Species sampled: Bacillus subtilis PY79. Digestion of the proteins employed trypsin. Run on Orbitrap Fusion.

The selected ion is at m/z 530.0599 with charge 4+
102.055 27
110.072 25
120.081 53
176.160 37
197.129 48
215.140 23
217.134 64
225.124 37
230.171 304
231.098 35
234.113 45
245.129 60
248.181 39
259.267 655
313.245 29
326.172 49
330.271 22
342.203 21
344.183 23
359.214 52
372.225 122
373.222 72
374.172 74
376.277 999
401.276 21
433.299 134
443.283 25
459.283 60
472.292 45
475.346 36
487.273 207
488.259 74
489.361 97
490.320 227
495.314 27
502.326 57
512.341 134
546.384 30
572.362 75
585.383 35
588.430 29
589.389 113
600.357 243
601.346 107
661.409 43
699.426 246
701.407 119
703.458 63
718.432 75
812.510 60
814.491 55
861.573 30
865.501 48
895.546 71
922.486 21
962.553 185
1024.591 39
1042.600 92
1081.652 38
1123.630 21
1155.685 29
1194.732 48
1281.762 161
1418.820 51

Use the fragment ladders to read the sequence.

Precursor m/z = 530.0599, charge = 4+, neutral mass = 2116.210 Da.

y ladder from the C-terminus, baseline water + proton = 19.018:
y1 376.277: +357.259 = K(+229.16)
y2 490.320: +114.043 = N
y3 589.389: +99.069 = V
y4 718.432: +129.043 = E
y5 865.501: +147.069 = F
y6 962.553: +97.052 = P
y(n) 1418.820: +456.267 = unidentified residues
From the final y ion to the whole peptide (MH+): 698.40 = unidentified residues

b series, read from the N-terminus, beginning at a proton (1.007):
b1 359.214: +358.207 = E with the terminal +229.16
b2 487.273: +128.059 = Q
b3 600.357: +113.084 = L/I
b4 699.426: +99.069 = V
b5 812.510: +113.084 = L/I
b7 1042.600: +230.090 = tentatively E + T, or M + V, order unknown
b8 1155.685: +113.085 = L/I

Result: (tmt)-EQLVL<gap 230.090>LPFEVNK(tmt), incomplete where a mass is shown. Any L could be I.

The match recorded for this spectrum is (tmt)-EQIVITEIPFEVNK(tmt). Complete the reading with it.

230.090: TE, 230.090 by calculation
Whole peptide: calculated 2116.219 Da, measured 2116.210.

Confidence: 0.99
Matched peaks: 102.06 [immonium E] | 120.08 [immonium F] | 197.13 [int IT-H2O] | 215.14 [int IT] | 217.13 [int PF-CO] | 230.17 [tag ion] | 231.10 [int TE] | 245.13 [int PF] | 326.17 [int ITE-H2O] | 344.18 [int ITE] | 359.21 [b1+] | 374.17 [int PFE] | 376.28 [y1+] | 459.28 [a2+] | 487.27 [b2+] | 490.32 [y2+] | 572.36 [a3+] | 589.39 [y3+] | 600.36 [b3+] | 699.43 [b4+] | 701.41 [y4-NH3+] | 718.43 [y4+] | 812.51 [b5+] | 865.50 [y5+] | 895.55 [b6-H2O+] | 962.55 [y6+] | 1024.59 [b7-H2O+] | 1042.60 [b7+] | 1155.69 [b8+] | 1418.82 [y10+]